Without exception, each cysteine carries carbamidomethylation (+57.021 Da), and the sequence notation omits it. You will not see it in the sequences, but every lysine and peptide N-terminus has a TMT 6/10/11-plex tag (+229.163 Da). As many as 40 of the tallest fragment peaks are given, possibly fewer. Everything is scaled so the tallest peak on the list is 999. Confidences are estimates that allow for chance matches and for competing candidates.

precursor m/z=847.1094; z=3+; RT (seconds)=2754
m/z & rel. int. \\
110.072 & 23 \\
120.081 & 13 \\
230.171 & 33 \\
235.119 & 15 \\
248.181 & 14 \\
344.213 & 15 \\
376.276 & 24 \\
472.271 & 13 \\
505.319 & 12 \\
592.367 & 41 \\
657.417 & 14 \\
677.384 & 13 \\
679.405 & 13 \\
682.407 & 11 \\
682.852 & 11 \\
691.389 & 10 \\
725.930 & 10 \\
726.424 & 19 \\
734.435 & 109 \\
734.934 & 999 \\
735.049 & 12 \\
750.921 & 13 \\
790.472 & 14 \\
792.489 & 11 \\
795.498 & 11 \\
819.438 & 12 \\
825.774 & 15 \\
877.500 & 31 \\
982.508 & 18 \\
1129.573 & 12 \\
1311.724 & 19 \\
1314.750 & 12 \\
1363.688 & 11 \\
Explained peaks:
* 376.276 = y_1
* 505.319 = y_2
* 691.389 = y_4
* 819.438 = y_5
* 982.508 = y_6
* 1129.573 = y_7
* 1363.688 = y_9
* 344.213 = b_1
* 472.271 = b_3
* 682.407 = b_5
* 795.498 = b_6
* 825.774 = p-64^3+
* 110.072 = immonium H
* 120.081 = immonium F
* 230.171 = intact tag
Rank 1: NGAPIIM[Oxidation]SFPHFYQADEK
ID confidence: 90%
Modifications: oxidation on M7
Calculated monoisotopic mass: 2538.2983 Da
Precursor error: +3.2 ppm
Share of listed intensity explained: 15%
Source protein: Lysosome membrane protein 2 (Scarb2, P27615)
Position in protein: 331-348
Neutral mass: 2538.306 Da
Order taken from the database: G2-A3, P4-I5, M7-F9, P10-H11, A15-D16

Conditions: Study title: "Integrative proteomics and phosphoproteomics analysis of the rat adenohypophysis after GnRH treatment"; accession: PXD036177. Organism of origin: Rattus norvegicus. The sample: material: adenohypophysis; multiplexed conditions: negative control and GnRH (gonadorelin) treated. Cleavage enzyme: trypsin. How were the spectra acquired? On Q Exactive HF, using HCD.